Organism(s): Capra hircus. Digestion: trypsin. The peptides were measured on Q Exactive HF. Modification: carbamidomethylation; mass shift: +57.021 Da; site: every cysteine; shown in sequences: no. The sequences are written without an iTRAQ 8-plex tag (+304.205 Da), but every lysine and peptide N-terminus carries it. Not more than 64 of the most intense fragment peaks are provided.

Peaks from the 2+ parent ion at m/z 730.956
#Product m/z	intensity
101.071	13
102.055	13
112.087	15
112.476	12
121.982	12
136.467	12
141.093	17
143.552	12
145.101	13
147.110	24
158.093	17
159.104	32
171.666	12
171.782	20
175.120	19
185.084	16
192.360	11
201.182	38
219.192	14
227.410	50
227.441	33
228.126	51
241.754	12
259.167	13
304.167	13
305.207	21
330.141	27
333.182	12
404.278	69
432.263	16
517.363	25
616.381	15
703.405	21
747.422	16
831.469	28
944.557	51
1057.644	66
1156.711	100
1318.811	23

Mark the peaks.
175.12: y1, 432.26: y4, 616.38: y6, 703.41: y7, 831.47: y8, 944.56: y9, 1057.64: y10, 404.28: b1, 517.36: b2, 158.09: y1-NH3, 101.07: immonium Q, 112.09: immonium R-NH3

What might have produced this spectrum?
VLLQSALSLGR 99%